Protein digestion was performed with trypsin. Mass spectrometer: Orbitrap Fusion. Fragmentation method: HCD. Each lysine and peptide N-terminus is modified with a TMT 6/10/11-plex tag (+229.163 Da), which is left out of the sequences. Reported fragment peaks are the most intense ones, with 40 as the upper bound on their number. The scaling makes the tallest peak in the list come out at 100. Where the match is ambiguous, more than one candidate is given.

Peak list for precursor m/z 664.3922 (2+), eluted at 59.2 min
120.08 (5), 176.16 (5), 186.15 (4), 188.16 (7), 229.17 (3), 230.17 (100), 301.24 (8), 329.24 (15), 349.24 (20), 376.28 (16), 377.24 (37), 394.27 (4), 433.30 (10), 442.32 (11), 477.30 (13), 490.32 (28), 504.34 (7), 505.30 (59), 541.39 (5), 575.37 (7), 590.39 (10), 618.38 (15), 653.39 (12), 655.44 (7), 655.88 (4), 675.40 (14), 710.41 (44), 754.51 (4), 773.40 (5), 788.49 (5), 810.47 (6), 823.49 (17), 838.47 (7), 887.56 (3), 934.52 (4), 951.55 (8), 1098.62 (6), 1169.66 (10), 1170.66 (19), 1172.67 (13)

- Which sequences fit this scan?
  FQIGYGGK
Posterior probability: 99%
Competing matches: n/a

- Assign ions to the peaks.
    120.08 immonium F
  230.17 intact tag
  349.24 a1
  376.28 y1
  377.24 b1
  433.30 y2
  477.30 a2
  490.32 y3
  505.30 b2
  590.39 a3
  618.38 b3
  653.39 y4
  655.88 prec-NH3++
  675.40 b4
  710.41 y5
  810.47 a5
  823.49 y6
  838.47 b5
  934.52 y7-NH3
  951.55 y7
Likely interfering peptide: VIVNVAGAK [z=2] - b2 442.32, y3 504.34, b3 541.39, y4 575.37, b4 655.44, b5 754.51, y6 788.49, y7 887.56